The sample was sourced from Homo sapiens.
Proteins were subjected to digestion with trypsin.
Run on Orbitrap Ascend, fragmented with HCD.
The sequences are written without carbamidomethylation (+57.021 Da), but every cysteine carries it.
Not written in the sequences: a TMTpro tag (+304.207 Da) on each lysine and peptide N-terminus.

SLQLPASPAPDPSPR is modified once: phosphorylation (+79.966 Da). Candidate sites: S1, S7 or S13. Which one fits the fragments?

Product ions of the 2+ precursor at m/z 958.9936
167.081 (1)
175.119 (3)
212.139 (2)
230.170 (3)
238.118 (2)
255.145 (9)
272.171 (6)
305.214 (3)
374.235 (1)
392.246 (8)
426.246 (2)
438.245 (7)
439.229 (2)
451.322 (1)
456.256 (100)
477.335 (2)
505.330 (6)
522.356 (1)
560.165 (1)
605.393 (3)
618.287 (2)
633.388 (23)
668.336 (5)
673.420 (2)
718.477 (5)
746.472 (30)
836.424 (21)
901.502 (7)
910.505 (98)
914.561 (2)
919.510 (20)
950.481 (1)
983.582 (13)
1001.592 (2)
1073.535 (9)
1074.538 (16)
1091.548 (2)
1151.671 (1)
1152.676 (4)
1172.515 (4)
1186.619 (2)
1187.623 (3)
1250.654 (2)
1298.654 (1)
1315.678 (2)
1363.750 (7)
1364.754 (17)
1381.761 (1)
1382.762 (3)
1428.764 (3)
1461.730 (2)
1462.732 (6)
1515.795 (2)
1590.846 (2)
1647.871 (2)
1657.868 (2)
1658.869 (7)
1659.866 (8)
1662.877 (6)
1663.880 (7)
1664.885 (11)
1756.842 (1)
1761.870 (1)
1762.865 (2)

The site that agrees with b1 at 392.246, b3 at 633.388 and b4 at 746.472 is S7 and not S1. Fits S7, not S13: y4 at 456.256, y6 at 668.336 and y8 at 836.424. SLQLPAS(ph)PAPDPSPR, with S7 as the site.

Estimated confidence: 0.99
Identified fragments:
- 175.119: y1
- 272.171: y2
- 456.256: y4
- 668.336: y6
- 836.424: y8
- 392.246: b1
- 505.330: b2
- 633.388: b3
- 746.472: b4
- 914.561: b6
- 1461.730: b11
- 255.145: y2-NH3
- 438.245: y4-H2O
- 439.229: y4-NH3
- 1073.535: y11-H3PO4
- 1186.619: y12-H3PO4
- 983.582: b7-H3PO4
- 1151.671: b9-H3PO4
- 1363.750: b11-H3PO4
- 477.335: a2
- 605.393: a3
- 718.477: a4
- 950.481: parent-NH3++
- 305.214: intact tag